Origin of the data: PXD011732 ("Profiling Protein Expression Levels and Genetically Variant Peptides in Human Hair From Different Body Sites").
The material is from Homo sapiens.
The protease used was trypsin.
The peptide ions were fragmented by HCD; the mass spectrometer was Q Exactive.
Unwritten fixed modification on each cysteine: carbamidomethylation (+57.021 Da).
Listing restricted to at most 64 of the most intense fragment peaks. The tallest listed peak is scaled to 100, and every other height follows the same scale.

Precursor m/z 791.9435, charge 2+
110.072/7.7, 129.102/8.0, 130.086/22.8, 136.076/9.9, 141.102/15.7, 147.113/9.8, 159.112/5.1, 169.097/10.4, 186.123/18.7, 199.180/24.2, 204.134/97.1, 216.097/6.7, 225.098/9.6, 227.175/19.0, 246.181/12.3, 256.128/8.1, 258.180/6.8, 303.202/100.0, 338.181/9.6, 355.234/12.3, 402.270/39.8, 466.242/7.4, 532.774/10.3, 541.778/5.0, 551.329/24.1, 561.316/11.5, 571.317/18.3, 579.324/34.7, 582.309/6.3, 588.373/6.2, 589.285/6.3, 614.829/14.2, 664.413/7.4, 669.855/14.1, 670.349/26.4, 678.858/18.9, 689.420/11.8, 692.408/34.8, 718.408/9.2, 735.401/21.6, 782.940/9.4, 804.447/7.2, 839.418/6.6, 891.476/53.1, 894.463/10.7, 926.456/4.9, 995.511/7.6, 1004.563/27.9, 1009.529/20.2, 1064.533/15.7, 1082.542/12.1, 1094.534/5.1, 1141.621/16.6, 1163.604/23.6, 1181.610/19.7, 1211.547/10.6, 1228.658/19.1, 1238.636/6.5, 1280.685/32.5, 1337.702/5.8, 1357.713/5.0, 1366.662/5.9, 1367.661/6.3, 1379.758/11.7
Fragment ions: no ion series assigned
ID: unassigned
Neutral mass: 1581.872 Da